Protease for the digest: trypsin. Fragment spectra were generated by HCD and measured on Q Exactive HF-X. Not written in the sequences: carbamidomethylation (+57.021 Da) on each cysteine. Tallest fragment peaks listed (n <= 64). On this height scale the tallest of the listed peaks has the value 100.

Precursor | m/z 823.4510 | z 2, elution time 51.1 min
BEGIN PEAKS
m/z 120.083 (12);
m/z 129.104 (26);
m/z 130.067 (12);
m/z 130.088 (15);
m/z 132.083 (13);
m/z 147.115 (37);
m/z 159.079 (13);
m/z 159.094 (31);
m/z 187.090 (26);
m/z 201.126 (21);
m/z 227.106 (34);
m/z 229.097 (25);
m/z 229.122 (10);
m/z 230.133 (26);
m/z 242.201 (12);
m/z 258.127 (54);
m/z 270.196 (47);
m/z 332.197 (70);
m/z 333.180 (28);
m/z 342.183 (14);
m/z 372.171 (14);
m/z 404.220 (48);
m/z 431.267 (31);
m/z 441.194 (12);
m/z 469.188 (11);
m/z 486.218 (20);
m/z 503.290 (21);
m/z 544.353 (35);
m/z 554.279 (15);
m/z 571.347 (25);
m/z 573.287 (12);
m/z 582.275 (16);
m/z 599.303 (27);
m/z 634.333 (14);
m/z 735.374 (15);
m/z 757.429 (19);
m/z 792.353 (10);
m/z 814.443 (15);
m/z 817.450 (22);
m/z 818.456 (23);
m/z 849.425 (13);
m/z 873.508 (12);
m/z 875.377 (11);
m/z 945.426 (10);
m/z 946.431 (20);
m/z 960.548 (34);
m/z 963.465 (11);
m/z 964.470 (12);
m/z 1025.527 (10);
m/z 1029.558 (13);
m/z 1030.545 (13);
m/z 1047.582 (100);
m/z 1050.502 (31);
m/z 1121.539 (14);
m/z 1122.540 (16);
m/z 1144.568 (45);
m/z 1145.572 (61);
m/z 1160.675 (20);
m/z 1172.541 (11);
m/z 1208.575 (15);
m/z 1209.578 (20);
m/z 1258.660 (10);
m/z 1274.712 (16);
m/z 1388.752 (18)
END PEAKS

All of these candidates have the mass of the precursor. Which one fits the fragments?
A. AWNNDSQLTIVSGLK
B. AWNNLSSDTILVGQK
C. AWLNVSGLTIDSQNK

AWNNLSSDTILVGQK (B). Number of matched b and y ions: 7 for A, 14 for B and 3 for C.

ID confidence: 0.90
Fragment assignments: 1047.582 (y10); 332.197 (y3); 258.127 (b2); 147.115 (y1); 544.353 (y5); 960.548 (y9); 431.267 (y4); 159.094 (W immonium); 599.303 (b5); 129.104 (y1-H2O); 230.133 (a2); 229.097 (int NN); 201.126 (int LS); 486.218 (b4); 1160.675 (y11); 1388.752 (y13); 1274.712 (y12); 582.275 (b5-NH3); 814.443 (prec-H2O++); 130.088 (y1-NH3); 342.183 (int NNL); 372.171 (b3); 1030.545 (y10-NH3); 873.508 (y8); 469.188 (b4-NH3)